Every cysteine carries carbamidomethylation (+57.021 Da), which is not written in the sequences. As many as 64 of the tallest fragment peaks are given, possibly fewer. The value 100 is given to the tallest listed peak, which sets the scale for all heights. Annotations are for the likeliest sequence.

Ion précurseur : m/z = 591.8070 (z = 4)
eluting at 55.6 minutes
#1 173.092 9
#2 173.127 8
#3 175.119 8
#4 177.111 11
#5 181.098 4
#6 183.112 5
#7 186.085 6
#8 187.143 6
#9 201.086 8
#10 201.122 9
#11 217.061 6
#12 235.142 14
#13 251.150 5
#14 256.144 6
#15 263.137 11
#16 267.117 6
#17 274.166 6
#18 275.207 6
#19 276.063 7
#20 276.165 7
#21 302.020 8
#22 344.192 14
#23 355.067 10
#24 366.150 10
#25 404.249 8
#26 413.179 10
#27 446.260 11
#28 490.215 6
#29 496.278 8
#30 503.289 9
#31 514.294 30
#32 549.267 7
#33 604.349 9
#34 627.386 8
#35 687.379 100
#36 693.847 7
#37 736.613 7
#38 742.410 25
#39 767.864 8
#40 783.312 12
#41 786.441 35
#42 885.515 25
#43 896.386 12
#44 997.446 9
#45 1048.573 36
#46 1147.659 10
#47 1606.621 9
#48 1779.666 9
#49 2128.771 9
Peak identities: 275.207 (y2 +KK), 404.249 (y3 +E), 687.379 (y5 +PW), 344.192 (y5++), 786.441 (y6 +V), 885.515 (y7 +V), 1048.573 (y8 +Y), 1147.659 (y9 +V), 514.294 (b5), 627.386 (b6 +L), 742.410 (b7 +D), 496.278 (b5-H2O), 173.092 (int(AE-CO)), 173.127 (int(SL-CO)), 183.112 (int(SL-H2O)), 186.085 (int(GQ)), 201.086 (int(AE)), 201.122 (int(SL)), 235.142 (int(VY-CO)), 263.137 (int(VY)), 276.063 (int(DC)), 413.179 (int(PWE))
Match: KLGQSLDCNAEVYVVPWEKK isolated at M+1
Probability: 0.90
Formula: C106H167N27O32S
Calculated mass: 2362.1991 Da
Share of listed intensity explained: 64%
Organism: Homo sapiens
Order not shown by the fragments: K1-S5, C8-E11, P16-W17

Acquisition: The biological source of the sample is Homo sapiens. Sample conditions: material: urine; method: MStern blot, Q Exactive, 75 min gradient, DDA. Protease used: trypsin. Dissociation method: HCD.